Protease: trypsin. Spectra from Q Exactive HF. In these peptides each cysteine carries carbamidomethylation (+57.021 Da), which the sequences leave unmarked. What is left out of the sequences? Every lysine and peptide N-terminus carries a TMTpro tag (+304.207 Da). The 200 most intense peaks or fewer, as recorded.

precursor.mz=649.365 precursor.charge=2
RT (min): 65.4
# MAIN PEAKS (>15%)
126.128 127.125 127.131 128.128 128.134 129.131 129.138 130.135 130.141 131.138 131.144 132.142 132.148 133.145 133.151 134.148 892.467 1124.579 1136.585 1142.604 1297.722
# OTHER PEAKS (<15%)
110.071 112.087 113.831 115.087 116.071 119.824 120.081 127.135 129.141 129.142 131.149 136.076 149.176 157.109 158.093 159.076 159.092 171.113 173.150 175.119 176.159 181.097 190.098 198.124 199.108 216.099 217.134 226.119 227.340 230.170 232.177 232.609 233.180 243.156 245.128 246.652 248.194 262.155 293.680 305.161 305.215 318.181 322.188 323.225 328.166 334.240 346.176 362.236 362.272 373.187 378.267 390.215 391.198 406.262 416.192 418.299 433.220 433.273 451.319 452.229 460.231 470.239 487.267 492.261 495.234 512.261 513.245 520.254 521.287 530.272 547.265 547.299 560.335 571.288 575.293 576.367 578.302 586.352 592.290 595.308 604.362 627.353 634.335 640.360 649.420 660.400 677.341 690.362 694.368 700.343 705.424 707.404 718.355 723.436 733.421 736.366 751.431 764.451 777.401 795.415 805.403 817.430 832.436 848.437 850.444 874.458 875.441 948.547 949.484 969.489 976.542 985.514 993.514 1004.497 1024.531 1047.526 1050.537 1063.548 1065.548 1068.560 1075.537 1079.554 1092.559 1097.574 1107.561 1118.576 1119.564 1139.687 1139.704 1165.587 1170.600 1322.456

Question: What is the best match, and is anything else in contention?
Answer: TPTFPQFR 99%

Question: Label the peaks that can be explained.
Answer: 1297.722: prec, 892.467: y7, 133.145: tag reporter, 126.128: tag reporter, 127.125: tag reporter, 132.148: tag reporter, 130.135: tag reporter, 130.141: tag reporter, 128.128: tag reporter, 129.138: tag reporter, 133.151: tag reporter, 128.134: tag reporter, 131.138: tag reporter, 131.144: tag reporter, 134.148: tag reporter, 129.131: tag reporter, 127.131: tag reporter, 132.142: tag reporter, 406.262: b1, 530.272: y4-17, 751.431: b4, 175.119: y1, 547.299: y4, 120.081: immonium F, 604.362: b3, 875.441: y7-17, 723.436: a4, 378.267: a1, 305.215: intact tag, 694.368: y5, 373.187: internal FPQ, 305.161: y2-17, 586.352: b3-18, 733.421: b4-18, 677.341: y5-17, 328.166: internal PTF-18, 571.288: internal PTFPQ, 158.093: y1-17, 322.188: y2, 795.415: y6, 874.458: y7-18, 640.360: prec-18(2+), 976.542: b6, 346.176: internal PTF, 718.355: internal PTFPQF, 112.087: immonium R-17, 433.220: y3-17, 576.367: a3, 131.149: tag reporter, 127.135: tag reporter, 948.547: a6, 520.254: internal FPQF, 129.142: tag reporter, 777.401: y6-18, 157.109: y1-18, 129.141: tag reporter

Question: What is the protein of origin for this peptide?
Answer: WD repeat domain 13 (Wdr13, G3V6Q3), residues 20 to 27; number of other genes with the same peptide: 1.

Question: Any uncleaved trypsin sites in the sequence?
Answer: Missed sites: 0.

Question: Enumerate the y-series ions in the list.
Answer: y1, y2, y4, y5, y6 and y7.